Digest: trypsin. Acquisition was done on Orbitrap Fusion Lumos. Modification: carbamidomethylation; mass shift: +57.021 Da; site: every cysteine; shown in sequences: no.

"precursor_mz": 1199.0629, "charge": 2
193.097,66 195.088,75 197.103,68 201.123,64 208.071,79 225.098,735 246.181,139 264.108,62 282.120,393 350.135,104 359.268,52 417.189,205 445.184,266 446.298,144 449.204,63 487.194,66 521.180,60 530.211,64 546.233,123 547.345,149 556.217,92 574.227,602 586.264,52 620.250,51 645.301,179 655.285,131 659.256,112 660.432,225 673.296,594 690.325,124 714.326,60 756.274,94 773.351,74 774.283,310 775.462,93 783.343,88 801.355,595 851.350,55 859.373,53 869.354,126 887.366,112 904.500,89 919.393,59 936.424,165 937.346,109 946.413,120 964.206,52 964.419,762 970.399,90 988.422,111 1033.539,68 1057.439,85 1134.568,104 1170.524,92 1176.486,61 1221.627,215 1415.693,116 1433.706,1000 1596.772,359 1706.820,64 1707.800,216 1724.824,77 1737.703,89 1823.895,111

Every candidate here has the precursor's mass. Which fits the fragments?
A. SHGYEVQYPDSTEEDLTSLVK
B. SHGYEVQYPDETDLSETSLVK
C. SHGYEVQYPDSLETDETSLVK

A, sequence SHGYEVQYPDSTEEDLTSLVK. Matched b and y fragment ions: 23 for A, 17 for B and 18 for C.

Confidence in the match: 99%
Matched peaks:
y13: 1433.706
b8: 964.419
b2: 225.098
b5: 574.227
b7: 801.355
b6: 673.296
b3: 282.120
y14: 1596.772
b4: 445.184
y6: 660.432
y15-17: 1707.800
y11: 1221.627
a4: 417.189
a6: 645.301
a8: 936.424
y5: 547.345
y4: 446.298
y2: 246.181
b6-18: 655.285
b15^2: 869.354
a5: 546.233
b8-18: 946.413
y13-18: 1415.693
PDSTEE internal: 659.256
y16: 1823.895
GYE internal: 350.135
y7: 775.462
b5-18: 556.217
y8: 904.500
b15: 1737.703
b7-18: 783.343
y15: 1724.824
HG internal: 195.088
a2: 197.103
y9: 1033.539
HGYE internal: 487.194
PDSTE internal: 530.211
SL internal: 201.123
y15-18: 1706.820
GYEV internal: 449.204
b3-18: 264.108
b10: 1176.486
y3: 359.268